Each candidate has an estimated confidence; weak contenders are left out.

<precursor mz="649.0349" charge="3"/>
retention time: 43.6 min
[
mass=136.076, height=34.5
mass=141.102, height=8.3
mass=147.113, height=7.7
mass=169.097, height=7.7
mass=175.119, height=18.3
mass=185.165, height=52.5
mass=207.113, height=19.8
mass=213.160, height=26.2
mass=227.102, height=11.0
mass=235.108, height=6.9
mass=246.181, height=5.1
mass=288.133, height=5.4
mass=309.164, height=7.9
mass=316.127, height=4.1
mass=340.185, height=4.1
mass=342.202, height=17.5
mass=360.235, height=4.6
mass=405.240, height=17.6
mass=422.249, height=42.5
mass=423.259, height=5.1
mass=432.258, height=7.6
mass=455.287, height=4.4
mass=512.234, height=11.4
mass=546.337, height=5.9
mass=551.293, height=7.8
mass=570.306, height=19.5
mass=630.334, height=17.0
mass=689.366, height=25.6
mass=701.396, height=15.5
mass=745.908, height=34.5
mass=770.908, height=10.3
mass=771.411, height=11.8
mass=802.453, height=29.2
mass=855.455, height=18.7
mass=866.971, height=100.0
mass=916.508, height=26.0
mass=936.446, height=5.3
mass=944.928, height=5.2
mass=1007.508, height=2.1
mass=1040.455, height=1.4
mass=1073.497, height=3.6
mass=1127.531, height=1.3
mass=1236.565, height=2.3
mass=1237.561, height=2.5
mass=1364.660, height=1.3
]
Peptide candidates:
* IVEILLMKDRETNKSR [strong, 90%]
Mods: none
Elemental formula: C83H149N25O26S
Explained intensity: 49%
Cleavages seen: 6 of 15
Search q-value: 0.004
Stretches of unproven order: L6-S15
Labelled peaks:
175.119: y1
185.165: a2
213.160: b2
342.202: b3
455.287: b4
689.366: y11++
745.908: y12++
802.453: y13++
866.971: y14++
916.508: y15++

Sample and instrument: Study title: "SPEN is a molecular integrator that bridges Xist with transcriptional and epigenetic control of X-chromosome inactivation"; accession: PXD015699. The specimen is from Mus musculus. For digestion, trypsin was used. These are HCD spectra acquired on Q Exactive HF-X.